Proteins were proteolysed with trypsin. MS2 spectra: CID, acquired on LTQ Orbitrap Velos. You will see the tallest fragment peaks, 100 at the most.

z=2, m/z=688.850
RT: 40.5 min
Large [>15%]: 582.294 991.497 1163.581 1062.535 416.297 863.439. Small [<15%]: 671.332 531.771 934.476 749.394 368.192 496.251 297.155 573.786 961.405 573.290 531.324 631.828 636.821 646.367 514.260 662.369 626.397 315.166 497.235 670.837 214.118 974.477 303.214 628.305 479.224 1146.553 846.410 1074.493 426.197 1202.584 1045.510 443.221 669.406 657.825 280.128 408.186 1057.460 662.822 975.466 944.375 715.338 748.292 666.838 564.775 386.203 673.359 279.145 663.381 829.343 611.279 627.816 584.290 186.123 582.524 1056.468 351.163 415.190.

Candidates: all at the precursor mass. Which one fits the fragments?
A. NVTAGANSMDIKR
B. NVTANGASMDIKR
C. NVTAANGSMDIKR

A, peptide NVTAGANSMDIKR. Matched b and y fragment ions: 24 for A, 20 for B and 20 for C.

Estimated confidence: 0.99
Annotated peaks:
a2: 186.12
b2: 214.12
b3-18: 297.16
y2: 303.21
b3: 315.17
b4-18: 368.19
b4: 386.20
y3: 416.30
b5-17: 426.20
b5: 443.22
y9^2: 496.25
b6-17: 497.24
b6: 514.26
y4: 531.32
y10^2: 531.77
y11-18^2: 573.29
y11-17^2: 573.79
y11^2: 582.29
b7-17: 611.28
b7: 628.31
y12^2: 631.83
y5: 662.37
b8: 715.34
y6: 749.39
b9-17: 829.34
y7-17: 846.41
y7: 863.44
y8: 934.48
b10-17: 944.38
b10: 961.41
y9-17: 974.48
y9: 991.50
y10-17: 1045.51
b11-18: 1056.47
b11-17: 1057.46
y10: 1062.54
b11: 1074.49
y11-17: 1146.55
y11: 1163.58
b12: 1202.58